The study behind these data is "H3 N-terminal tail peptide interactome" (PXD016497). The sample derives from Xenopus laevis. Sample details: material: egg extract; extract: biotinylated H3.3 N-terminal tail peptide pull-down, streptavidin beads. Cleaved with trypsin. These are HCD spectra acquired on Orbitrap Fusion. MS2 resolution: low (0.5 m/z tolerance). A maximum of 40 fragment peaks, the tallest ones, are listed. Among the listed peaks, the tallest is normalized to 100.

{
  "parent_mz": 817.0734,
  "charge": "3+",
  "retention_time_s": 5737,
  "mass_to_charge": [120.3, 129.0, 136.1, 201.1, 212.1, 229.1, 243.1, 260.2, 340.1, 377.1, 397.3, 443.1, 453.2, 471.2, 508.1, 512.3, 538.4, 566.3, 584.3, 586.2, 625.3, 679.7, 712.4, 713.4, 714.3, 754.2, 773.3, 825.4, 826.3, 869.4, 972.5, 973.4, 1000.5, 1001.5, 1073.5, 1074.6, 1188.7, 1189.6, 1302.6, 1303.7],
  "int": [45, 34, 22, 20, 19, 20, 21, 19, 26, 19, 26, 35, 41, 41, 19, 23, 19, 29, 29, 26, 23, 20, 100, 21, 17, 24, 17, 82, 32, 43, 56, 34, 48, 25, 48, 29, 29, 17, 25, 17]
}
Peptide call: MPNQISTLDFNDTFLSLDHLK
ID confidence: 99%
Other candidates: -
Modifications: none
Theoretical neutral mass: 2448.1995 Da
Precursor mass error: -0.5 ppm
Matched intensity: 81%
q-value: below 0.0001
From protein: RNA helicase aquarius (aqr.L, A0A1L8FAT2)
Position in protein: 691-711
Order taken from the database: M1-P2, N3-Q4, S6-D9, L20-K21
Peak labels:
120.3 → F immonium
201.1 → a(2)
212.1 → b(2)-NH3
229.1 → b(2)
243.1 → y(2)-NH3
260.2 → y(2)
397.3 → y(3)
453.2 → b(4)-H2O
471.2 → b(4)
512.3 → y(4)
566.3 → b(5)-H2O
584.3 → b(5)
625.3 → y(5)
679.7 → b(12)-H2O 2+
712.4 → y(6)
713.4 → y(6) isotope
754.2 → b(7)-H2O
825.4 → y(7)
826.3 → y(7) isotope
869.4 → b(15) 2+
972.5 → y(8)
973.4 → y(8) isotope
1000.5 → b(9)
1001.5 → b(9) isotope
1073.5 → y(9)
1074.6 → y(9) isotope
1188.7 → y(10)
1189.6 → y(10) isotope
1302.6 → y(11)
1303.7 → y(11) isotope